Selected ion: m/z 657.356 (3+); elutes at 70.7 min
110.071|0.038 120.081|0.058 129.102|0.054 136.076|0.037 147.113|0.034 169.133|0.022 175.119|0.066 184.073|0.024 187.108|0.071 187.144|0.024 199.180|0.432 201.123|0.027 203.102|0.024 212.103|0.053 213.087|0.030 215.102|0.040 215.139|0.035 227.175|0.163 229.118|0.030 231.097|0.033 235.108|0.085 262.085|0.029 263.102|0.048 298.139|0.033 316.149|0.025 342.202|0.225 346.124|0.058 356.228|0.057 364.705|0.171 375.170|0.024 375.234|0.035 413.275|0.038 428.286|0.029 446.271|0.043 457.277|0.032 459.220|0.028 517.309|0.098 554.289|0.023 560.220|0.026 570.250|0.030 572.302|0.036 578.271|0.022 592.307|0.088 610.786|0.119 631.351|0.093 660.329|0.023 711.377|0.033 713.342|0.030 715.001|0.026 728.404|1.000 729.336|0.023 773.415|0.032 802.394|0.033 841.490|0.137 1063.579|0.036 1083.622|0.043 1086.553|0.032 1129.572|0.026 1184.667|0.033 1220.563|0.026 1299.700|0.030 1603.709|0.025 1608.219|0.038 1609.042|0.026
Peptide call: LLDVTEDTK(gg)IPNAATVR, 0.99
Theoretical neutral mass: 1969.0480 Da | Bonds covered: 12 of 16 | Source protein: RNA polymerase, subunit L (A0A0F7SWW8) | Location: 28-44 | Neutral mass: 1969.046 Da
Fragment matches:
- y7, 728.404
- a2, 199.180
- b3, 342.202
- y7++, 364.705
- b2, 227.175
- y8, 841.490
- y5, 517.309
- y6, 631.351
- int DV-CO, 187.108
- y1, 175.119
- int TED, 346.124
- int K(gg)I, 356.228
- int PN, 212.103
- y4, 446.271
- y9, 1083.622
- int DV, 215.102
- int DTK(gg)I, 572.302
- y3, 375.234
- int TE, 231.097
- y7-NH3, 711.377
- y10, 1184.667
- int DVT-H2O, 298.139
- int TK(gg)I, 457.277
- int LD, 229.118
- y11, 1299.700
- int TE-H2O, 213.087
- int DTK(gg), 459.220
- int VT, 201.123
- b9, 1129.572
- int DVT, 316.149
- int TE-CO, 203.102
- int PNAATV, 554.289

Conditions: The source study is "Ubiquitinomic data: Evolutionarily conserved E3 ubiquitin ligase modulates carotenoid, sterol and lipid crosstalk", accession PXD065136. Species: Phaffia rhodozyma. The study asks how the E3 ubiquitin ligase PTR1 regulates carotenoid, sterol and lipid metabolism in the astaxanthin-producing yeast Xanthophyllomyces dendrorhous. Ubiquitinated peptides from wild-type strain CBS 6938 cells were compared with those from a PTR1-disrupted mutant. Experimental condition: strain: CBS 6938; genotype: wild type; material: cells; time: 12 h culture; extract: K-ε-GG ubiquitin remnant peptide enrichment. Peptides were generated by digestion with trypsin. Mass spectrometer: Q Exactive HF-X. Fragmentation method: HCD.